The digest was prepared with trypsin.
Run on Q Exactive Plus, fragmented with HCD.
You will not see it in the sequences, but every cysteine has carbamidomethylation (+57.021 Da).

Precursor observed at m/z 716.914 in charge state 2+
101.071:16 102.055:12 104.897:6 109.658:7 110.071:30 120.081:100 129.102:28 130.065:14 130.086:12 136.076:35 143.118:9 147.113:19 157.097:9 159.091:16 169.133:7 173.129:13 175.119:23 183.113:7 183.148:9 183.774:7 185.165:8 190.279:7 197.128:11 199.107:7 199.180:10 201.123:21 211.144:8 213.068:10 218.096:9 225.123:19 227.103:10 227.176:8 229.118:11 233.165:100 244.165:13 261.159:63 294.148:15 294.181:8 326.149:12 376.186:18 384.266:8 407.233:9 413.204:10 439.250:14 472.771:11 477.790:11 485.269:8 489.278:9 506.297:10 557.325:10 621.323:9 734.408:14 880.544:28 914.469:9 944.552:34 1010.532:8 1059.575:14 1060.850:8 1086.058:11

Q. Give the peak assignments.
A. immonium F (120.08), y1-H2O (129.10), y1-NH3 (130.09), y1 (147.11), int(PL-CO) (183.15), int(LL-CO) (199.18), int(LD-CO) (201.12), int(PL) (211.14), int(LL) (227.18), int(LD) (229.12), a2 (233.17), b2 (261.16), y2 (294.15), int(FLD) (376.19), y3 (407.23), y8++ (472.77), b4 (489.28), y4 (506.30), y5-CH4SO (557.33), y5 (621.32), y6 (734.41), y8-CH4SO (880.54), y8 (944.55), y9 (1059.58)

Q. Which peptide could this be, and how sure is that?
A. IFLDPLLDVLM(ox)K
Estimated probability: 99%
Other candidates: -

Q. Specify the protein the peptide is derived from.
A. tRNA (guanosine(18)-2'-O)-methyltransferase TARBP1 (TARBP1, Q13395), residues 665 to 676.

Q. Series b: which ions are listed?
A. b2 and b4.